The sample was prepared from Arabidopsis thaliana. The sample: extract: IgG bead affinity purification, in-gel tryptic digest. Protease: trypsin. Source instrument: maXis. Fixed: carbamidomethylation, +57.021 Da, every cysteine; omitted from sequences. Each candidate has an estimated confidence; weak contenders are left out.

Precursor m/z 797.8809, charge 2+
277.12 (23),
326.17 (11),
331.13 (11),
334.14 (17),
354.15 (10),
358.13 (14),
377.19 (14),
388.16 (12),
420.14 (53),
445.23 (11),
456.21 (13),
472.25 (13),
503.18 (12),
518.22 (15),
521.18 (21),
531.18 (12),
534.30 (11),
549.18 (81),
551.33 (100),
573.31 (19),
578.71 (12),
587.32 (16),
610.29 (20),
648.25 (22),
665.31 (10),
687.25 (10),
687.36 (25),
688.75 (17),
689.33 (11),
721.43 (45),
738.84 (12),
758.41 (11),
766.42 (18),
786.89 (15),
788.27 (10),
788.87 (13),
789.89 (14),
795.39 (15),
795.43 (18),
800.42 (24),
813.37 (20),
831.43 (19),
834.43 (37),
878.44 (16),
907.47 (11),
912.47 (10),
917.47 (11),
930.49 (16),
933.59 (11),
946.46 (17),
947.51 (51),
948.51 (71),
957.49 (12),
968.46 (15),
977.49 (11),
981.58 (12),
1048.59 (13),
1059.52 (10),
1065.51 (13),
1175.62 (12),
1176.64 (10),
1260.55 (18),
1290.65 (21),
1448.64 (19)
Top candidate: (ac)-DFDEVLFNHFAAK - 80%
Precursor neutral mass: 1593.747 Da
What each peak is:
277.12 (23) = a2,
326.17 (11) = n/a,
331.13 (11) = n/a,
334.14 (17) = n/a,
354.15 (10) = n/a,
358.13 (14) = n/a,
377.19 (14) = n/a,
388.16 (12) = n/a,
420.14 (53) = b3,
445.23 (11) = n/a,
456.21 (13) = n/a,
472.25 (13) = n/a,
503.18 (12) = n/a,
518.22 (15) = n/a,
521.18 (21) = a4,
531.18 (12) = b4-H2O,
534.30 (11) = n/a,
549.18 (81) = b4,
551.33 (100) = n/a,
573.31 (19) = y5,
578.71 (12) = n/a,
587.32 (16) = n/a,
610.29 (20) = n/a,
648.25 (22) = b5,
665.31 (10) = n/a,
687.25 (10) = n/a,
687.36 (25) = y6,
688.75 (17) = n/a,
689.33 (11) = n/a,
721.43 (45) = n/a,
738.84 (12) = n/a,
758.41 (11) = n/a,
766.42 (18) = n/a,
786.89 (15) = n/a,
788.27 (10) = n/a,
788.87 (13) = p-H2O²⁺,
789.89 (14) = n/a,
795.39 (15) = n/a,
795.43 (18) = n/a,
800.42 (24) = n/a,
813.37 (20) = n/a,
831.43 (19) = n/a,
834.43 (37) = y7,
878.44 (16) = n/a,
907.47 (11) = n/a,
912.47 (10) = n/a,
917.47 (11) = n/a,
930.49 (16) = y8-NH3,
933.59 (11) = n/a,
946.46 (17) = n/a,
947.51 (51) = y8,
948.51 (71) = n/a,
957.49 (12) = n/a,
968.46 (15) = n/a,
977.49 (11) = n/a,
981.58 (12) = n/a,
1048.59 (13) = n/a,
1059.52 (10) = n/a,
1065.51 (13) = n/a,
1175.62 (12) = y10,
1176.64 (10) = n/a,
1260.55 (18) = n/a,
1290.65 (21) = y11,
1448.64 (19) = b12